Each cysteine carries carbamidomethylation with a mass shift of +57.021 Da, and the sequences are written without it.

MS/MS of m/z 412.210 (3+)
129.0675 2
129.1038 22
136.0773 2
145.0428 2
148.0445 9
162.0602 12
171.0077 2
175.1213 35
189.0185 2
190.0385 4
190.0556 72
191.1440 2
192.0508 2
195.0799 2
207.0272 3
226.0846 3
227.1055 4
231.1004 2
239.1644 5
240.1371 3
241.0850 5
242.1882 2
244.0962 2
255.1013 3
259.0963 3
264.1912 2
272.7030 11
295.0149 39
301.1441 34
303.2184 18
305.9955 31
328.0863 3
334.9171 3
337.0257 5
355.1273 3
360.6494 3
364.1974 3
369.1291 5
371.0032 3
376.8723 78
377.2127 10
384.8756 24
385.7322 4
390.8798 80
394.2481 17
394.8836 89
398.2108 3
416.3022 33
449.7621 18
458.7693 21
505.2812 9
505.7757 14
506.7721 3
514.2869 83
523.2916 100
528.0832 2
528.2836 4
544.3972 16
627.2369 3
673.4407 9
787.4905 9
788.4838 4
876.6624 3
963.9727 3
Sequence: [Acetyl]-M[Oxidation]EENEKLKR
Match probability: 0.99
Alternative assignments: n/a
Calculated mass: 1233.6023 Da; Explained intensity: 56%; Taxon: Homo sapiens; Observed mass: 1233.608 Da; Residues the ladder does not order: none
Annotated peaks:
y1 +R 175.1213
y2 +K 303.2184
y3 +L 416.3022
y4 +K 544.3972
y4++ 272.7030
y5 +E 673.4407
y6 +N 787.4905
y6++ 394.2481
y7++ +E 458.7693
y8++ +E 523.2916
b1 +[Acetyl]-M[Oxidation] 190.0556
y4-NH3++ 264.1912
y6-NH3++ 385.7322
y7-H2O++ 449.7621
y8-H2O++ 514.2869
b2-CH4SO 255.1013
b5-CH4SO 627.2369
a1 162.0602
p-CH4SO+++ 390.8798
int. EN-H2O 226.0846
int. EE-CO 231.1004
int. EE-H2O 241.0850
int. KL 242.1882
int. EN 244.0962
int. EE 259.0963

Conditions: The sample comes from Homo sapiens. The experiment used HCD for fragmentation.